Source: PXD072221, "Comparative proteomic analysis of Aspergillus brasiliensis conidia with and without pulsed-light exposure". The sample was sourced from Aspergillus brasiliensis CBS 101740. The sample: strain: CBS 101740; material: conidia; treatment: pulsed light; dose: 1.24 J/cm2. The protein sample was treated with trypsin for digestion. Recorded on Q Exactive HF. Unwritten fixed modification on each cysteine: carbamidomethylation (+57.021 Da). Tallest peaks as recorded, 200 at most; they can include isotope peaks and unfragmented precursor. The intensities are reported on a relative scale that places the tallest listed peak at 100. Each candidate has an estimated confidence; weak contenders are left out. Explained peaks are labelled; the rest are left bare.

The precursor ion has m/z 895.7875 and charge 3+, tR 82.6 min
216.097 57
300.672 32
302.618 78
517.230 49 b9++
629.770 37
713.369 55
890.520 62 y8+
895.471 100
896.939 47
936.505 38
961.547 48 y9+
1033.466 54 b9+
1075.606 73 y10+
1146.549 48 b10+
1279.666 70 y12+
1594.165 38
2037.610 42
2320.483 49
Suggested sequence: IFDKDANDNLLM(+15.99)GFNASLEVLTTK
Conf.: highly likely, 90%
Alternatives: n/a
Calculated mass: 2684.3367 Da | Precursor error: +1.5 ppm | Share of listed intensity explained: 41% | Species: Aspergillus brasiliensis